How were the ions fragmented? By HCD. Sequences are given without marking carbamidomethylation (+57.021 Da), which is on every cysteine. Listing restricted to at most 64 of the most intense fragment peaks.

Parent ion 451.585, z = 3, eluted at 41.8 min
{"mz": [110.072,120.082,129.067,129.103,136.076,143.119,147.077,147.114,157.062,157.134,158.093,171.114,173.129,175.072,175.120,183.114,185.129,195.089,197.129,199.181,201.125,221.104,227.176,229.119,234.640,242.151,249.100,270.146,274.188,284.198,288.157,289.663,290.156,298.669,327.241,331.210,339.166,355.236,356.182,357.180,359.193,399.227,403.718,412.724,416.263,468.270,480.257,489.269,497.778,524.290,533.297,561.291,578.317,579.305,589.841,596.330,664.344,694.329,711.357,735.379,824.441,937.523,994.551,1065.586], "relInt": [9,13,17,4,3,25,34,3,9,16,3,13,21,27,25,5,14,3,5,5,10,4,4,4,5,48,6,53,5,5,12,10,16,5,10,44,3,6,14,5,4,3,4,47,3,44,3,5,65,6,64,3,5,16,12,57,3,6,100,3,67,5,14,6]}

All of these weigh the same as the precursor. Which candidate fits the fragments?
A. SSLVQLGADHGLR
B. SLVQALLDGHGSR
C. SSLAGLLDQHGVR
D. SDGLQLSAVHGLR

Option C.

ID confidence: 0.99
Annotated peaks:
110.07 Imm-H
129.07 int(AG)
143.12 int(GL-28)
147.08 a2
157.06 b2-18
157.13 int(LA-28)
158.09 y1-17
171.11 int(GL)
173.13 int(SL-28)
175.07 b2
175.12 y1
183.11 int(SL-18)
185.13 int(LA)
195.09 int(HG)
199.18 int(LL-28)
201.13 int(SL)
227.18 int(LL)
229.12 int(LD)
234.64 y4(2+)
242.15 int(LAG)
270.15 b3-18
274.19 y2
284.20 int(GLL)
288.16 b3
290.16 y5-17(2+)
298.67 y5(2+)
331.21 y3
355.24 int(LAGL)
356.18 y6(2+)
357.18 int(LDQ)
359.19 b4
399.23 int(GLLD)
403.72 y7-18(2+)
412.72 y7(2+)
468.27 y4
489.27 y9-17(2+)
497.78 y9(2+)
524.29 y10-18(2+)
533.30 y10(2+)
579.31 y5-17
589.84 y11(2+)
596.33 y5
694.33 y6-17
711.36 y6
824.44 y7
937.52 y8
994.55 y9
1065.59 y10